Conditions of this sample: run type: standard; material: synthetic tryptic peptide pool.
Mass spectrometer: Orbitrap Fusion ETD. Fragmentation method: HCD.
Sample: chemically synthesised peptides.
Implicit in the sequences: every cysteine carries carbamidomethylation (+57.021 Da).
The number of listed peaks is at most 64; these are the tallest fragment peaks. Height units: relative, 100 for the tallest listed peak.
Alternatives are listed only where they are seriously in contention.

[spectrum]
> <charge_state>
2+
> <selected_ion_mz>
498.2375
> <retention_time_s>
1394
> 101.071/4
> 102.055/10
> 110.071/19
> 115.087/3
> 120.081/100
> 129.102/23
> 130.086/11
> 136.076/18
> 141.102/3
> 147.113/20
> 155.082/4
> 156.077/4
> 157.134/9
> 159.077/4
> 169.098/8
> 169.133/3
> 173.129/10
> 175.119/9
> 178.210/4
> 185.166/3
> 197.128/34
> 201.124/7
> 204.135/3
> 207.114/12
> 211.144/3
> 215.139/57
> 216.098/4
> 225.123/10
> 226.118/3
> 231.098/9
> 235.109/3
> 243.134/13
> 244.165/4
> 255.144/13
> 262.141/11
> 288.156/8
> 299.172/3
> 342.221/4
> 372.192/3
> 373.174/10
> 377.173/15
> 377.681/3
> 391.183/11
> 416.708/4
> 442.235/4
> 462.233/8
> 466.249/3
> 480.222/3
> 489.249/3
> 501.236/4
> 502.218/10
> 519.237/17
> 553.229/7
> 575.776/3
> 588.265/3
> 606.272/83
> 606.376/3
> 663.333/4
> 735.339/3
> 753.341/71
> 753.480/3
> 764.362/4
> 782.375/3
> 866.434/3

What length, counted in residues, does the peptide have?
A total of 8 residues.

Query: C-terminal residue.
Residue: lysine (K).

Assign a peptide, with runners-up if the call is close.
1. ELFSQEDK, almost certain

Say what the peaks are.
{"immonium F": 120.081, "y5": 606.272, "y6": 753.341, "a2": 215.139, "y1-H2O": 129.102, "y1": 147.113, "y4": 519.237, "y6 2+": 377.173, "b2": 243.134, "internal-FS-CO": 207.114, "y3": 391.183, "y1-NH3": 130.086, "y2": 262.141, "b2-H2O": 225.123, "y3-H2O": 373.174, "a1": 102.055, "y4-NH3": 502.218, "internal-SQ": 216.098, "immonium Q": 101.071, "y4-H2O": 501.236, "y6-H2O": 735.339, "y7": 866.434, "b3-H2O": 372.192, "internal-FS": 235.109, "b5-NH3": 588.265, "y6 2+ isotope": 377.681}

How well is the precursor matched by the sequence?
-0.3 ppm, based on a calculated m/z of 498.2376.

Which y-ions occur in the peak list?
y1, y2, y3, y4, y5, y6 and y7.